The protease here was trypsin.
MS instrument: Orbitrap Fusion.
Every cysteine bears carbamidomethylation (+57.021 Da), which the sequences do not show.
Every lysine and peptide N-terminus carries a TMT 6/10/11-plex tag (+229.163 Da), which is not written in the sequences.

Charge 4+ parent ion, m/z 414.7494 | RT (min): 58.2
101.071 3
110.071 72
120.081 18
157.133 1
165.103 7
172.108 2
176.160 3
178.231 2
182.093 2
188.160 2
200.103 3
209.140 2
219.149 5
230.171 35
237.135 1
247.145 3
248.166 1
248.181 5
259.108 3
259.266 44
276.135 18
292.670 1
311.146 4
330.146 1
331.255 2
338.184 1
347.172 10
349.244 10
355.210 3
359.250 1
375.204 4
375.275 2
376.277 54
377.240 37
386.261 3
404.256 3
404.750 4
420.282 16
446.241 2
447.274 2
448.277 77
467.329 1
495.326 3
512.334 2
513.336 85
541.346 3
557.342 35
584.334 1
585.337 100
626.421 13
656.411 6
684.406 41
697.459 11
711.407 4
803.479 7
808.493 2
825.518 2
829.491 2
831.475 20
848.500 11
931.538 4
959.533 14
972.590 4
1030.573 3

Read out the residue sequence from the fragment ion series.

A neutral mass of 1654.968 Da follows from the precursor at m/z 414.7494 with charge 4+.

For the y series, read from the C-terminus and start from water plus a proton (19.018):
y1 376.277: +357.259 = K(+229.16)
y2 513.336: +137.059 = H
y3 626.421: +113.085 = L/I
y4 697.459: +71.038 = A
y5 825.518: +128.059 = Q
y6 972.590: +147.072 = F
From the last y ion to the intact peptide (MH+): 683.39 = a gap, not read here

Series: b; read from: N-terminus; start: a proton (1.007):
b1 377.240: +376.233 = F with the terminal +229.16
b2 448.277: +71.037 = A
b3 585.337: +137.060 = H
b4 684.406: +99.069 = V
b5 831.475: +147.069 = F
b6 959.533: +128.058 = Q
b7 1030.573: +71.040 = A
Taking water and the last b ion from MH+ leaves 607.39 = a gap, not read here

The matched peptide is FAHVFQAIHK, calculated mass 1654.971 Da. Telling L from I takes more than these masses.

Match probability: 99%
Ion assignments: 101.071 [Imm-Q]; 110.071 [Imm-H]; 120.081 [Imm-F]; 172.108 [int(QA-CO)]; 200.103 [int(QA)]; 209.140 [int(HV-CO)]; 219.149 [int(VF-CO)]; 230.171 [whole tag]; 237.135 [int(HV)]; 247.145 [int(VF)]; 276.135 [int(FQ)]; 347.172 [int(FQA)]; 349.244 [a1]; 359.250 [y1-NH3]; 375.204 [int(VFQ)]; 376.277 [y1]; 377.240 [b1]; 404.750 [y5-NH3^2]; 420.282 [a2]; 446.241 [int(VFQA)]; 448.277 [b2]; 495.326 [y2-H2O]; 513.336 [y2]; 557.342 [a3]; 585.337 [b3]; 626.421 [y3]; 656.411 [a4]; 684.406 [b4]; 697.459 [y4]; 803.479 [a5]; 808.493 [y5-NH3]; 825.518 [y5]; 831.475 [b5]; 931.538 [a6]; 959.533 [b6]; 972.590 [y6]; 1030.573 [b7]